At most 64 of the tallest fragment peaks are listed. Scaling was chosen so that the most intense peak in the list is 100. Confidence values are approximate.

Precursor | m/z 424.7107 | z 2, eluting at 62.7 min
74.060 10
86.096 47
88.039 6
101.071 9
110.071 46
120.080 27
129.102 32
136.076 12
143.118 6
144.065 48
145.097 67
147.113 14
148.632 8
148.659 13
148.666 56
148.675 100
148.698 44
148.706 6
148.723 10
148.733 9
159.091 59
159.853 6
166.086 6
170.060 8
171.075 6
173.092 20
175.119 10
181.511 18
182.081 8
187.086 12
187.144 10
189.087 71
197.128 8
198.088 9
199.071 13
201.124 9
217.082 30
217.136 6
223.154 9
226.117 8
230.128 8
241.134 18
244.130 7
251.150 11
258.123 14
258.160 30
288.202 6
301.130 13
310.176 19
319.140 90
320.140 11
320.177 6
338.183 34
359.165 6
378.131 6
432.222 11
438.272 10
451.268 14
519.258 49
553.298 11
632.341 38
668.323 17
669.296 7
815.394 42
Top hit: DTLSIHY
Estimated probability: 0.98
Modified residues: none | Calculated monoisotopic mass: 847.4076 Da | Error: -0.9 ppm | Share of listed intensity explained: 36% | Cleavages seen: 5 of 6 | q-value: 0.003 | Protein match: Isoleucine--tRNA ligase, cytoplasmic (IARS1, P41252) | Location: 797-803 | Species: Homo sapiens | Precursor neutral mass: 847.407 Da | Termini: one end was not made by the enzyme | Order not fixed by the main ion series: D1-T2
Peaks accounted for: imm T (74.060); imm L/I (86.096); a1 (88.039); imm H (110.071); imm Y (136.076); y1 (182.081); a2 (189.087); b2-H2O (199.071); b2 (217.082); y2-H2O (301.130); y2 (319.140); SIH internal (338.183); y3 (432.222); LSIH internal (451.268); y4 (519.258); y5 (632.341)

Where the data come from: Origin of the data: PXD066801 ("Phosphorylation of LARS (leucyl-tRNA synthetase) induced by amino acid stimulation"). This sample is of Homo sapiens origin. Conditions of this sample: strain: HEK293T; material: cells; genotype: overexpression of FLAG-tagged LARS; extract: anti-FLAG affinity purification, in-gel digest of LARS band. Enzymatic digestion was performed using trypsin. Run on Orbitrap Eclipse.